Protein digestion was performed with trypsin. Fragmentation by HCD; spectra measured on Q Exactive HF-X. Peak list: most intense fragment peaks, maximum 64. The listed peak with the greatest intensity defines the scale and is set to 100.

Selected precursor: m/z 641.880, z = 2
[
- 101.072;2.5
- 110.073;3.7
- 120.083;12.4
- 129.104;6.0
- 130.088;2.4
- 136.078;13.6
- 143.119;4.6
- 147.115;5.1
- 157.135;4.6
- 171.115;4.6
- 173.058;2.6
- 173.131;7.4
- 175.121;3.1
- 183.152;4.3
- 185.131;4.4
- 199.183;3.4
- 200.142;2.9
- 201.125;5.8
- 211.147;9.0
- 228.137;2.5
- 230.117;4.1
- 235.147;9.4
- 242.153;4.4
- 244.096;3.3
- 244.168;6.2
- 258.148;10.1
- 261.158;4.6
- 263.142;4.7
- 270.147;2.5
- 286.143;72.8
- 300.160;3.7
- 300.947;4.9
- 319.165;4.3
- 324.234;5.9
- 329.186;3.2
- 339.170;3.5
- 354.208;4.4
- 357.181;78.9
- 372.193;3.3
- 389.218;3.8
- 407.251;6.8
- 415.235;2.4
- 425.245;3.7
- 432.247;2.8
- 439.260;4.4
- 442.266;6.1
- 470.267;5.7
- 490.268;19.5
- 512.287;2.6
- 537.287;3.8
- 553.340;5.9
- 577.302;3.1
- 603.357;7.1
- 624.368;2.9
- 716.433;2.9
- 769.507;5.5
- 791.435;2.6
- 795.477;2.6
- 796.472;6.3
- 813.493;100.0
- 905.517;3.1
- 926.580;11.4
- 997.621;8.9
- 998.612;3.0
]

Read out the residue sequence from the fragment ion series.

The uncharged mass of the precursor at m/z 641.880 (2+) is 1281.745 Da.

The y ladder begins at 19.018 (water plus a proton) and is read from the C-terminus:
y1 147.115: +128.097 = K
y2 261.158: +114.043 = N
y3 389.218: +128.060 = Q
y4 490.268: +101.050 = T
y5 603.357: +113.089 = L/I
y6 716.433: +113.076 = L/I
y7 813.493: +97.060 = P
y8 926.580: +113.087 = L/I
y9 997.621: +71.041 = A
Delta (MH+ - last y): 285.13 = a gap, perhaps E + R, or V + W

b series from the N-terminal end, starting value H+ (1.007):
b2 173.058: +172.051 = a gap, perhaps D + G
b3 286.143: +113.085 = L/I
b4 357.181: +71.038 = A
b5 470.267: +113.086 = L/I

Result: (172.051 Da)LALPLLTQNK, incomplete where a mass is shown. Any L could be I.

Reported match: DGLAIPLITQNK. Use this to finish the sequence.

DG accounts for the 172.051 gap (calc. 172.048).
Total: 1281.729 Da calculated, 1281.745 Da from the precursor.

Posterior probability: 0.99
Explained peaks: 147.115: y1 +K, 261.158: y2 +N, 389.218: y3 +Q, 490.268: y4 +T, 603.357: y5 +I, 716.433: y6 +L, 813.493: y7 +P, 407.251: y7²⁺, 926.580: y8 +I, 997.621: y9 +A, 173.058: b2 +DG, 286.143: b3 +L, 357.181: b4 +A, 470.267: b5 +I, 129.104: y1-H2O, 130.088: y1-NH3, 372.193: y3-NH3, 795.477: y7-H2O, 796.472: y7-NH3, 339.170: b4-H2O, 258.148: a3, 329.186: a4, 143.119: int(GL-CO), 157.135: int(LA-CO), 171.115: int(GL), 183.152: int(IP-CO), 185.131: int(LA), 211.147: int(IP), 230.117: int(TQ), 242.153: int(GLA), 324.234: int(IPL), 553.340: int(PLITQ), 101.072: immonium Q